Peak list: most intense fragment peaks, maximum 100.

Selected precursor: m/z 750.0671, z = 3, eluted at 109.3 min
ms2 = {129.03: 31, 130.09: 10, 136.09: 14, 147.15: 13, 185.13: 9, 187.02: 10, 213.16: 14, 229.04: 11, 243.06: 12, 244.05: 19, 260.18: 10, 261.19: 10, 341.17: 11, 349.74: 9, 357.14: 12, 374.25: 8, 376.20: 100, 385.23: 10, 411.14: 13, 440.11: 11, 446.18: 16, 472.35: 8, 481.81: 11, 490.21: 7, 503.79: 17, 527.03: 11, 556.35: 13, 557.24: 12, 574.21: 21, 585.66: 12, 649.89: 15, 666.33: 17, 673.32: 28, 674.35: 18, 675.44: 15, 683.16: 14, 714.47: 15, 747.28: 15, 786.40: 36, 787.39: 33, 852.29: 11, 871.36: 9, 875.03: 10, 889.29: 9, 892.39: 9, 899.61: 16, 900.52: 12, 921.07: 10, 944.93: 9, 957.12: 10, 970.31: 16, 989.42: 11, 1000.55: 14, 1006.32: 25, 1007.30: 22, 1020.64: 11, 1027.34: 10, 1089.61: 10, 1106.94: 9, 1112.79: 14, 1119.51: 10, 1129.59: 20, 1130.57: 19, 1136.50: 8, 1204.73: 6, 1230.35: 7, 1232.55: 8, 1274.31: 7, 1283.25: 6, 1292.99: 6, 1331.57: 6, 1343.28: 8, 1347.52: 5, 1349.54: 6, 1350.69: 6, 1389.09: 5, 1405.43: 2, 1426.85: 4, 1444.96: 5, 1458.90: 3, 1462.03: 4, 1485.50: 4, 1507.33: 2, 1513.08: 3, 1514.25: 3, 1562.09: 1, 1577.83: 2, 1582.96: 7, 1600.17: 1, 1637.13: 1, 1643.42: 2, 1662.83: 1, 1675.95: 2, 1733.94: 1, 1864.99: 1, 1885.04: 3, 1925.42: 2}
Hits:
* IDQKYDNELETILVQWIK | 0.99
Modified residues: none | Calculated mass: 2247.1787 Da | Mass error: +0.3 ppm | Share of listed intensity explained: 34% | Source protein: Transgelin (tagln2.L, A0A1L8FCQ5) | Location: 18-35 | Residues whose order the peaks leave open: I1-D2, K4-E8
Peak annotations: 786.40 [y6] | 129.03 [y1-H2O] | 673.32 [y5] | 1006.32 [b8] | 574.21 [y4] | 1129.59 [y9] | 503.79 [b8++] | 666.33 [b11-H2O++] | 899.61 [y7] | 446.18 [y3] | 1000.55 [y8] | 136.09 [immonium Y] | 556.35 [y9-H2O++ or y4-H2O] | 147.15 [y1] | 243.06 [y2-NH3 or b4++] | 357.14 [b3] | 900.52 [y7 isotope] | 229.04 [b2] | 989.42 [b8-NH3] | 260.18 [y2] | 1119.51 [b9] | 1331.57 [b11-H2O] | 1350.69 [b11 isotope] | 1349.54 [b11]

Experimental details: The sample derives from Xenopus laevis. Sample conditions: material: egg extract; extract: biotinylated H3.3 N-terminal tail peptide pull-down, streptavidin beads. The proteins underwent trypsin digestion. The instrument was Orbitrap Fusion, and the fragmentation method was HCD. Low-resolution MS/MS; allow 0.5 m/z on fragment masses.